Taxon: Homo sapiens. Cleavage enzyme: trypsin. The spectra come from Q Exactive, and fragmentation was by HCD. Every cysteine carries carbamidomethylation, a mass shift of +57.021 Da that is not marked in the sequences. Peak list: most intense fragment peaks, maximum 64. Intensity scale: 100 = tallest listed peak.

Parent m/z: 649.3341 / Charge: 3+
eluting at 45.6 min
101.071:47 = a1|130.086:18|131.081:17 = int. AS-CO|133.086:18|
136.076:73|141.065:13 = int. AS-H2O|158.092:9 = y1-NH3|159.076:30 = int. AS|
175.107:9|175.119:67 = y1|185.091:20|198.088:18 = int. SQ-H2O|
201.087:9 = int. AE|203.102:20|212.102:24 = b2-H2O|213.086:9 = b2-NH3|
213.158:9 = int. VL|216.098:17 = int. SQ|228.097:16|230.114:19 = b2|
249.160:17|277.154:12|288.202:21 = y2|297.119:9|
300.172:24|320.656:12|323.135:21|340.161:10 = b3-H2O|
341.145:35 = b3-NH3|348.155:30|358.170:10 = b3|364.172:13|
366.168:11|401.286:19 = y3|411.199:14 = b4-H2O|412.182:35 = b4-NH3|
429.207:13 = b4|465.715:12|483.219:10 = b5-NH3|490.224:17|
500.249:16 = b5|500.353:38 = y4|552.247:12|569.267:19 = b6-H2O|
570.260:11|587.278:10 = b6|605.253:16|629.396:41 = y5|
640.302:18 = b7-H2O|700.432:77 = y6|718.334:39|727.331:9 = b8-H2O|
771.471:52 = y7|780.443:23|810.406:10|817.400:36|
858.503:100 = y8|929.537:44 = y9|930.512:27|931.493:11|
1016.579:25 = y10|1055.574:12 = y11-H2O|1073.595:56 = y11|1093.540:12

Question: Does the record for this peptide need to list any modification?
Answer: No modification to report.

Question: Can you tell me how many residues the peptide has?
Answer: Length: 20 residues.

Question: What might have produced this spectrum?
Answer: QTQAASASQGSASAAEVLLR
Chance of being right: 99%